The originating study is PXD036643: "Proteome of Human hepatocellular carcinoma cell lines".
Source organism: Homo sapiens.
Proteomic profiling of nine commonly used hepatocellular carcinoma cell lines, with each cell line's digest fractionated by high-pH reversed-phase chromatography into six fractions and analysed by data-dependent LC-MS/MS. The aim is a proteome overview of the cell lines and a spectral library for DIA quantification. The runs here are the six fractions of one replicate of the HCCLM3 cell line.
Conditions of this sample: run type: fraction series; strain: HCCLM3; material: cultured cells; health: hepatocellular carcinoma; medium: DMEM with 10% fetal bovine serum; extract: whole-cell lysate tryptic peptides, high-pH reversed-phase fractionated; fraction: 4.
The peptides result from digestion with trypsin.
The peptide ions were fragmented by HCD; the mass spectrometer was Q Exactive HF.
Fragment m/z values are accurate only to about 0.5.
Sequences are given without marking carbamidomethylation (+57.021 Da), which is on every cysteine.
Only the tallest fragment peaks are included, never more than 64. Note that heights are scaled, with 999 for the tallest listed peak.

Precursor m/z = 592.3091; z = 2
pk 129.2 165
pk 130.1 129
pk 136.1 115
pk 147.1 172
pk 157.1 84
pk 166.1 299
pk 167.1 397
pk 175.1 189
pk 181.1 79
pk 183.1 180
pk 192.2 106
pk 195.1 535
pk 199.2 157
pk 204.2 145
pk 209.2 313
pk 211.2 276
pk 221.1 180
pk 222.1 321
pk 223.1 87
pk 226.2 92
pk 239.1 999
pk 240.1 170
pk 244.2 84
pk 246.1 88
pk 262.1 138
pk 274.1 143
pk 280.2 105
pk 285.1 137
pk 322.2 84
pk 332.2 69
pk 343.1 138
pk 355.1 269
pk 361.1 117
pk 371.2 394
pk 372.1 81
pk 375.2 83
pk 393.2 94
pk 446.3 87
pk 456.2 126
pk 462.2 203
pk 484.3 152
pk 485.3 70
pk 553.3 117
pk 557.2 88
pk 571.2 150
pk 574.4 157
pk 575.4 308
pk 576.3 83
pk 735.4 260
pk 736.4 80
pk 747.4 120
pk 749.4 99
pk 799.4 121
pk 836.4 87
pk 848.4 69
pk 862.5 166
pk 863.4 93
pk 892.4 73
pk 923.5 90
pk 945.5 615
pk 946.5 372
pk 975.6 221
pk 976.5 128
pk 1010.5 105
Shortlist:
1. THPICLSLDK: 0.99
Modified residues: only the fixed ones | Molecular formula: C51H86N14O16S | Calculated monoisotopic mass: 1182.6067 Da | Mass error: -2.6 ppm | Backbone bonds with an ion: 8 of 9 | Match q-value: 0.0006 | Taxon: Homo sapiens | Observed mass: 1182.604 Da
Ion assignments: [(129.2, "y1-H2O"), (147.1, "y1"), (211.2, "a2"), (221.1, "b2-H2O"), (239.1, "b2"), (262.1, "y2"), (375.2, "y3"), (462.2, "y4"), (575.4, "y5"), (576.3, "y5 M+1"), (735.4, "y6"), (736.4, "y6 M+1"), (848.4, "y7"), (945.5, "y8"), (946.5, "y8 M+1")]